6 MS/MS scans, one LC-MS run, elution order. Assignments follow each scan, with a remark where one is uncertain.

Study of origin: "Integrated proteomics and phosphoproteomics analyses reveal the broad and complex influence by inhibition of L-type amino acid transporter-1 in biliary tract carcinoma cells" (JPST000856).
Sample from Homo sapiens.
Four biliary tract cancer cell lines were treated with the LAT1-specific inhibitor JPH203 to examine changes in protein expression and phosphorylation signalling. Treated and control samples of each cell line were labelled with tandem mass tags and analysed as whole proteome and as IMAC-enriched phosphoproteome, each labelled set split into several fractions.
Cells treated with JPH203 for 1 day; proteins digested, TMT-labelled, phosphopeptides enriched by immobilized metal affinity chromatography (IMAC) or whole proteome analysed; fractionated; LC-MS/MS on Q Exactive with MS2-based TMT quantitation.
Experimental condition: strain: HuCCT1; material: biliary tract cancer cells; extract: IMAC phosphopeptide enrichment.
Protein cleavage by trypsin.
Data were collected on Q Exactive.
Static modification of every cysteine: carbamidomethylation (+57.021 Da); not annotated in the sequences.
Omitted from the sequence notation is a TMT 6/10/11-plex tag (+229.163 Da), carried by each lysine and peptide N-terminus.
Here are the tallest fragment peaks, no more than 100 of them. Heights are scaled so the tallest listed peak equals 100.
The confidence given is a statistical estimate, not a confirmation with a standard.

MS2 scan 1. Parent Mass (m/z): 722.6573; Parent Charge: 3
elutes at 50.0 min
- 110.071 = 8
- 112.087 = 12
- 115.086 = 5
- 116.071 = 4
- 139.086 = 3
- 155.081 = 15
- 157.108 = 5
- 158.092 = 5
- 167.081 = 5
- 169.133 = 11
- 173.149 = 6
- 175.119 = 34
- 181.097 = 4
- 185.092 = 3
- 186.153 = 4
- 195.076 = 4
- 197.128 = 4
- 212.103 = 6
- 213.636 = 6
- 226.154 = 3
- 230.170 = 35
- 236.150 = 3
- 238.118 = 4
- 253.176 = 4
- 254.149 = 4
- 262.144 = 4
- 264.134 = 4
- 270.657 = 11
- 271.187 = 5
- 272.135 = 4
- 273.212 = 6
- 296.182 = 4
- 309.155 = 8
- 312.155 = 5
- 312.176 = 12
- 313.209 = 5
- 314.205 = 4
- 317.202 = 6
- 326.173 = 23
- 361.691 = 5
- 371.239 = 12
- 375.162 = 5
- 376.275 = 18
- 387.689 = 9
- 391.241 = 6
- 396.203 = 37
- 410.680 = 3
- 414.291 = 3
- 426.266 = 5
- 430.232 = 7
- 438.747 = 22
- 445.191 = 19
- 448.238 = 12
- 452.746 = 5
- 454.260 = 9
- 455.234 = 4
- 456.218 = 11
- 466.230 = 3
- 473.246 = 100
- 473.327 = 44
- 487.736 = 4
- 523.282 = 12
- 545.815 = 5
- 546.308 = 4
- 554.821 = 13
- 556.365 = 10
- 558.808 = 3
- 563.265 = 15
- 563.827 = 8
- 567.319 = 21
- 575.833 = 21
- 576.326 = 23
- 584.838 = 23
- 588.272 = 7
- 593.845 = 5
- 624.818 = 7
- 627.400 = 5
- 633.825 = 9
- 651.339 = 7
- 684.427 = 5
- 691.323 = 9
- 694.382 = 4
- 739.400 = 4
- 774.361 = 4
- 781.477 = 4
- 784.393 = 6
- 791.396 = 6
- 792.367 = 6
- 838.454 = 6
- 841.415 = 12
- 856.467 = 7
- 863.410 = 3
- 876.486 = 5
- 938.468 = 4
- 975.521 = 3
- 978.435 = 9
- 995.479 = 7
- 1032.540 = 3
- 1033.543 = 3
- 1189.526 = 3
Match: SHS[+79.9663]QAS[+79.9663]LAGPGPVDPSNR
ID confidence: near certain, 99%
Bond coverage: 11 of 17
Protein: Cingulin (CGN, Q9P2M7)
Location: 135-152
Marked peaks: 110.071 [H immonium], 112.087 [R-NH3 immonium], 157.108 [y1-H2O], 158.092 [y1-NH3], 175.119 [y1], 212.103 [internal-GPG], 230.170 [whole tag], 254.149 [internal-GPV], 262.144 [b3-H3PO4++], 272.135 [y2-NH3], 309.155 [internal-GPGP], 312.155 [internal-PVD], 317.202 [b1], 326.173 [b4-H3PO4++], 361.691 [b5-H3PO4++], 375.162 [b4++], 410.680 [b5++], 426.266 [a2], 445.191 [b6-H3PO4++], 454.260 [b2], 455.234 [y4-H2O], 456.218 [y4-NH3], 466.230 [internal-PGPVD], 473.246 [y4], 523.282 [b3-H3PO4], 588.272 [y5], 624.818 [y13-H3PO4++], 651.339 [b4-H3PO4], 691.323 [b12-H3PO4++], 784.393 [y7], 841.415 [y8], 938.468 [y9], 995.479 [y10]

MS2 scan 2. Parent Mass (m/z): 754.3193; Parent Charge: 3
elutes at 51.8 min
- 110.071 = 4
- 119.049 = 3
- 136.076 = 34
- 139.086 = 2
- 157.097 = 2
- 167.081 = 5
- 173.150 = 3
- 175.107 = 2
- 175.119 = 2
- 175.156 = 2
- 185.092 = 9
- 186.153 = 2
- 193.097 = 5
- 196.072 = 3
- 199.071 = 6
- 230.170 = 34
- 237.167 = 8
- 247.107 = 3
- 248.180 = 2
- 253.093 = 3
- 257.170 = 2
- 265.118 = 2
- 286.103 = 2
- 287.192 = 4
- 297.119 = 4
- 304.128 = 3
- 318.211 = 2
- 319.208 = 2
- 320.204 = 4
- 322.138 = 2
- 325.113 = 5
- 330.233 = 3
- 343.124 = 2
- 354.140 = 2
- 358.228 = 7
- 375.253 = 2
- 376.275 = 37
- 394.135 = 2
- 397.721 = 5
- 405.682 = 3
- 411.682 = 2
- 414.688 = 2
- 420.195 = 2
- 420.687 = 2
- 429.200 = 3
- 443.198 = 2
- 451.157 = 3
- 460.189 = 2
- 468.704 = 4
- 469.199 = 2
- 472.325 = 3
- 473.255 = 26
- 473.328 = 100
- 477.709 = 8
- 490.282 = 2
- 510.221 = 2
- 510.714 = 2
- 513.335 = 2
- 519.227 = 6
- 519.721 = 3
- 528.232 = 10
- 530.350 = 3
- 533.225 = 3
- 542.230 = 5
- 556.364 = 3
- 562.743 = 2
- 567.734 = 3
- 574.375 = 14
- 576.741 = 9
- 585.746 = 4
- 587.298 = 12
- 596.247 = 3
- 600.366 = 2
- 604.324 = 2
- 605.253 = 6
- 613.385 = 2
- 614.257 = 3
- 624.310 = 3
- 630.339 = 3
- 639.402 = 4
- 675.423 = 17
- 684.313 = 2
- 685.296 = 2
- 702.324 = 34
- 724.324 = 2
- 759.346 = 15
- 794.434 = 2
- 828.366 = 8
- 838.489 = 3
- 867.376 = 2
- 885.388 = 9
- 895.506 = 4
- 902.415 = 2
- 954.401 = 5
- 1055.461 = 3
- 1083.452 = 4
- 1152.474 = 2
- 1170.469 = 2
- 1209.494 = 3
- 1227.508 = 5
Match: GADNDGS[+79.9663]GSES[+79.9663]GYTTPK
ID confidence: toss-up, 50%
Alternatives: GADNDGS[+79.9663]GS[+79.9663]ESGYTTPK, toss-up, 45%
The site of the modification is ambiguous.
Protein: FMR1-interacting protein NUFIP2 (NUFIP2, Q7Z417)
Location: 206-222
Marked peaks, taking the likeliest candidate: 136.076 [Y immonium], 230.170 [whole tag], 237.167 [y2++], 247.107 [internal-YT-H2O], 265.118 [internal-YT], 287.192 [b1], 304.128 [internal-GYT-H2O], 322.138 [internal-GYT], 330.233 [a2], 358.228 [b2], 376.275 [y1], 473.255 [b3], 473.328 [y2], 556.364 [y3-H2O], 574.375 [y3], 587.298 [b4], 675.423 [y4], 684.313 [b5-H2O], 685.296 [b5-NH3], 702.324 [b5], 759.346 [b6], 828.366 [b7-H3PO4], 838.489 [y5], 885.388 [b8-H3PO4], 895.506 [y6]

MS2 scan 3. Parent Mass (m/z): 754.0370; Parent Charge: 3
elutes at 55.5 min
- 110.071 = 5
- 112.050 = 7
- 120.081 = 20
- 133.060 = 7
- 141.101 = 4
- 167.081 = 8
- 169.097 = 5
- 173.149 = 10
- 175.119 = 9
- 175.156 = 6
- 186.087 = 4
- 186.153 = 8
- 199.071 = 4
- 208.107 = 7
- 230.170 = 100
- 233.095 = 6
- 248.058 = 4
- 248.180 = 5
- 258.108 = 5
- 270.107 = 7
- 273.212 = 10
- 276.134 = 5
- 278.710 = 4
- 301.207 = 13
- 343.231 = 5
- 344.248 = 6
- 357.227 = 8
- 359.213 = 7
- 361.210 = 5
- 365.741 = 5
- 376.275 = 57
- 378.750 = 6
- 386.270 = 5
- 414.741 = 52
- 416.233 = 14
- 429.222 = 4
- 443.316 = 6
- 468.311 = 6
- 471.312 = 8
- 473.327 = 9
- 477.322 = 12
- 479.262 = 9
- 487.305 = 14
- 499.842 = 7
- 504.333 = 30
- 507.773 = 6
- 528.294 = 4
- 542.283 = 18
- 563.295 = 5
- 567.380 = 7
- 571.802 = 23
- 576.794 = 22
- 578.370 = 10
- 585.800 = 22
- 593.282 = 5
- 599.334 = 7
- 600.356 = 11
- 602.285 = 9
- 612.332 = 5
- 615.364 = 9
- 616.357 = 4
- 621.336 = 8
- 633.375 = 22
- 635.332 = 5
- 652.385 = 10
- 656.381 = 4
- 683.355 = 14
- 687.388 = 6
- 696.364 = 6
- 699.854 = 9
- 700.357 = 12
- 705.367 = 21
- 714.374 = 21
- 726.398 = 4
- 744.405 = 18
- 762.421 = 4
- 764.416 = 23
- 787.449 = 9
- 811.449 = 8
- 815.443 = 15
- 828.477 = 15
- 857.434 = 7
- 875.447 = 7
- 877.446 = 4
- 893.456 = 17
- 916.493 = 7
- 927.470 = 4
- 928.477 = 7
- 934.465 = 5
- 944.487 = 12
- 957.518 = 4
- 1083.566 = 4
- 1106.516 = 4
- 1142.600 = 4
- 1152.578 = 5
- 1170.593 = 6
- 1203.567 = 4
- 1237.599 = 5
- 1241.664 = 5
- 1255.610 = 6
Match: RVVEDEGS[+79.9663]SVEMEQK
ID confidence: very likely, 95%
Bond coverage: 10 of 14
Protein: Coiled-coil domain-containing protein 82 (CCDC82, Q8N4S0)
Location: 212-226
Marked peaks: 230.170 [whole tag], 357.227 [b4++], 376.275 [y1], 386.270 [b1], 414.741 [b5++], 468.311 [b2-NH3], 479.262 [b6++], 487.305 [y2-NH3], 504.333 [y2], 507.773 [b7++], 542.283 [b8-H3PO4++], 567.380 [b3-NH3], 585.800 [b9-H3PO4++], 615.364 [y3-H2O], 633.375 [y3], 635.332 [b10-H3PO4++], 699.854 [b11-H3PO4++], 700.357 [b11-H3PO4++ isotope], 764.416 [y4], 811.449 [b5-NH3], 828.477 [b5], 875.447 [y5-H2O], 893.456 [y5], 957.518 [b6], 1083.566 [b8-H3PO4], 1170.593 [b9-H3PO4]

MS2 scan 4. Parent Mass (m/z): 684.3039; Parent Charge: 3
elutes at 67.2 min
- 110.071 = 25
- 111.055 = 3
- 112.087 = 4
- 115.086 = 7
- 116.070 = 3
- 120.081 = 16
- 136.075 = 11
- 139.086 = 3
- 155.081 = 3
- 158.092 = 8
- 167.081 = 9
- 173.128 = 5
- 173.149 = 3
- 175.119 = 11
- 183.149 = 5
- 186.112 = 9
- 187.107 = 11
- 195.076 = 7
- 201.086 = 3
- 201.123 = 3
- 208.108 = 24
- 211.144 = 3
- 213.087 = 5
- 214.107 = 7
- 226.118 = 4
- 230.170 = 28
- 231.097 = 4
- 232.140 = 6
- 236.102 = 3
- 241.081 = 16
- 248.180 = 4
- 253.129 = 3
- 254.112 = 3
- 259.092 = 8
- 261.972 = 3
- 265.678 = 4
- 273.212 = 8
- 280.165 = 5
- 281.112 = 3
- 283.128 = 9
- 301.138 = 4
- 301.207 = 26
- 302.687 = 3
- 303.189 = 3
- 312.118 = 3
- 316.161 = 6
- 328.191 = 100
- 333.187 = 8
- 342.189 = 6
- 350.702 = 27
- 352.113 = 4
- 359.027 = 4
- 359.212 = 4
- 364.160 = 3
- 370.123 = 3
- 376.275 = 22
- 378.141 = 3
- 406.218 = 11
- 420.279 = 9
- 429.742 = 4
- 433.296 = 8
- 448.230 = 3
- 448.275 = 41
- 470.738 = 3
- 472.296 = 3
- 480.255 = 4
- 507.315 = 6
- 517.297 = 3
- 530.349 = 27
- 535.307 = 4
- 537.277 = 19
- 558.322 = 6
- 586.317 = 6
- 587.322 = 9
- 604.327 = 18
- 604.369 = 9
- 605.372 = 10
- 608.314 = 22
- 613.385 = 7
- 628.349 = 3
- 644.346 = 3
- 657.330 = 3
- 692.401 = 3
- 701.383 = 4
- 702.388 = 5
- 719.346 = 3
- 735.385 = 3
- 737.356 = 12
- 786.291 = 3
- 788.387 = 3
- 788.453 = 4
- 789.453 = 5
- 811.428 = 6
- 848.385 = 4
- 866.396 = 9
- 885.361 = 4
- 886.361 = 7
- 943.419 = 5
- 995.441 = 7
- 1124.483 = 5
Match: AFSS[+79.9663]PQEEEEAGFTGR
ID confidence: near certain, 98%
Bond coverage: 13 of 15
Protein: Elongin-A (ELOA, Q14241)
Location: 513-528
Marked peaks: 112.087 [R-NH3 immonium], 120.081 [F immonium], 158.092 [y1-NH3], 175.119 [y1], 230.170 [whole tag], 232.140 [y2], 273.212 [a1], 301.207 [b1], 316.161 [y3-NH3], 333.187 [y3], 420.279 [a2], 448.275 [b2], 480.255 [y4], 507.315 [a3], 517.297 [b3-H2O], 535.307 [b3], 537.277 [y5], 604.327 [b4-H3PO4], 608.314 [y6], 701.383 [b5-H3PO4], 719.346 [y7-H2O], 737.356 [y7], 848.385 [y8-H2O], 866.396 [y8], 995.441 [y9], 1124.483 [y10]

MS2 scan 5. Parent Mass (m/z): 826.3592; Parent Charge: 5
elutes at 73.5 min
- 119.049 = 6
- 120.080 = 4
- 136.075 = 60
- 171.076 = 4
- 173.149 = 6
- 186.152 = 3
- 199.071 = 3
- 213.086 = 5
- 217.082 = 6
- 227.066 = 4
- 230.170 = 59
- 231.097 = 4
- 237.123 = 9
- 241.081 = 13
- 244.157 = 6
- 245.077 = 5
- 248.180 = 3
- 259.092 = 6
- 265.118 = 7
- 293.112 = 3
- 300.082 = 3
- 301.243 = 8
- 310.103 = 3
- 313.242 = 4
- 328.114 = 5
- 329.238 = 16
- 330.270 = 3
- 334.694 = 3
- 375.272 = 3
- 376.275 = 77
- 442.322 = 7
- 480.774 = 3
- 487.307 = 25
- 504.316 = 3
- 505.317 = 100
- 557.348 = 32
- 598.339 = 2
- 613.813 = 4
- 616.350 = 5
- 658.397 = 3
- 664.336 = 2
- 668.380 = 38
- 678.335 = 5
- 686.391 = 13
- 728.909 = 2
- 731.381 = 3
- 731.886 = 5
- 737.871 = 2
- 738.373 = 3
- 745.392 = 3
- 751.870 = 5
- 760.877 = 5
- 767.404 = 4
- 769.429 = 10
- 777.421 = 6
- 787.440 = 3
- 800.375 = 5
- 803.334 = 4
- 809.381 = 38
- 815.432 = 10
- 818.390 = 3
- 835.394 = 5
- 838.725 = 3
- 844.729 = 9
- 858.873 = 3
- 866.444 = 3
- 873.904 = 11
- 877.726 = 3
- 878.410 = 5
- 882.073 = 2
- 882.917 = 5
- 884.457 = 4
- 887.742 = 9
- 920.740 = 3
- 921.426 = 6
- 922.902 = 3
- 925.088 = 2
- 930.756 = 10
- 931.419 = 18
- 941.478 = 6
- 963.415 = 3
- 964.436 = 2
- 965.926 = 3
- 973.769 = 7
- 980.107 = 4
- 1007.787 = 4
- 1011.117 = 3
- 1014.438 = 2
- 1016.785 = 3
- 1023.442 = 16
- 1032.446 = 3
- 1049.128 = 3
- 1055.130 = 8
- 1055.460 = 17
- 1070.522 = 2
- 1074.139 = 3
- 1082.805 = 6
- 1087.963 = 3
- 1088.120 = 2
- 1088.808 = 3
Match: VLDEEGS[+79.9663]EREFDEDS[+79.9663]DEKEEEEDTYEK
ID confidence: near certain, 98%
Bond coverage: 10 of 26
Protein: 17S U2 SnRNP complex component HTATSF1 (HTATSF1, O43719)
Location: 610-636
Marked peaks: 120.080 [F immonium], 136.075 [Y immonium], 199.071 [internal-DT-H2O], 217.082 [internal-DT], 227.066 [internal-DE-H2O], 230.170 [whole tag], 231.097 [internal-EE-CO], 237.123 [internal-TY-CO], 241.081 [internal-EE-H2O], 244.157 [y2-H2O++], 245.077 [internal-DE], 259.092 [internal-EE], 265.118 [internal-TY], 293.112 [internal-YE], 301.243 [a1], 329.238 [b1], 334.694 [y3++], 376.275 [y1], 442.322 [b2], 487.307 [y2-H2O], 505.317 [y2], 557.348 [b3], 598.339 [internal-EKE-H2O], 613.813 [b9-H3PO4++], 616.350 [internal-EKE], 658.397 [a4], 668.380 [y3], 678.335 [b10-H3PO4++], 686.391 [b4], 745.392 [internal-EKEE], 751.870 [b11-H3PO4++], 769.429 [y4], 787.440 [a5], 809.381 [b12-H3PO4++], 815.432 [b5], 866.444 [y5-H2O], 873.904 [b13-H3PO4++], 884.457 [y5], 931.419 [b14-H3PO4++], 941.478 [b7-H3PO4], 1070.522 [b8-H3PO4]

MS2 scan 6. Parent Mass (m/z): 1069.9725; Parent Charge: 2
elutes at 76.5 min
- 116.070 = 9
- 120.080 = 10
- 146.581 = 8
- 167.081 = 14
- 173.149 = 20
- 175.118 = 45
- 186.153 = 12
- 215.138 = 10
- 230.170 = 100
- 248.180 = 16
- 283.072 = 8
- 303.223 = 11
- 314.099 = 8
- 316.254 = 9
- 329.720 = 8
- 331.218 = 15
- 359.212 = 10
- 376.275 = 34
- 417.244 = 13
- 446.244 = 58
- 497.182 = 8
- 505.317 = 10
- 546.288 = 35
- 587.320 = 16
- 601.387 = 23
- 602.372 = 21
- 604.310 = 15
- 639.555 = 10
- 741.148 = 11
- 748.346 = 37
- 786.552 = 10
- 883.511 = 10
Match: TDASS[+79.9663]ASSFLDSDELER
ID confidence: toss-up, 50%
Alternatives: TDASSAS[+79.9663]SFLDSDELER, long shot, 20%; TDASSASS[+79.9663]FLDSDELER, long shot, 15%
The site of the modification is ambiguous.
Protein: RNA-binding protein 39 (RBM39, Q14498)
Location: 330-346
Marked peaks, taking the likeliest candidate: 120.080 [F immonium], 175.118 [y1], 230.170 [whole tag], 303.223 [a1], 331.218 [b1], 417.244 [y3], 446.244 [b2], 546.288 [y4], 604.310 [b4], 748.346 [y6]